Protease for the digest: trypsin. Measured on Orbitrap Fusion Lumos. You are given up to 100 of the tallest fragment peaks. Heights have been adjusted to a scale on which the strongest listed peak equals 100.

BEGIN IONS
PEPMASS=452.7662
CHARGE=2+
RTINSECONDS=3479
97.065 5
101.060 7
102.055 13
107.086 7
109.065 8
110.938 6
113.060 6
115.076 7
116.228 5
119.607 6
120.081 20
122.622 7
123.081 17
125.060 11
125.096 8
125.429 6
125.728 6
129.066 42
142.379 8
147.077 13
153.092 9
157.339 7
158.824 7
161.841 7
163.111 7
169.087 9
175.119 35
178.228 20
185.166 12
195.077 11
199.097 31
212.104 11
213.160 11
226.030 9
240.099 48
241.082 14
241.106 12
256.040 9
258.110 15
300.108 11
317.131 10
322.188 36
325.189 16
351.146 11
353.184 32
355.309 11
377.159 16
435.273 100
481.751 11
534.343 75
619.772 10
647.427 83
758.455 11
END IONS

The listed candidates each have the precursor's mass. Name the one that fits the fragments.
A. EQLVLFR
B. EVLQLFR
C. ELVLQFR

A

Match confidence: 0.99
Marked peaks: a1 at 102.055, imm(F) at 120.081, y1 at 175.119, int(LV-CO) at 185.166, int(LV) at 213.160, b2-H2O at 240.099, b2-NH3 at 241.082, b2 at 258.110, y2 at 322.188, b3-H2O at 353.184, y3 at 435.273, y4 at 534.343, y5 at 647.427, y6-NH3 at 758.455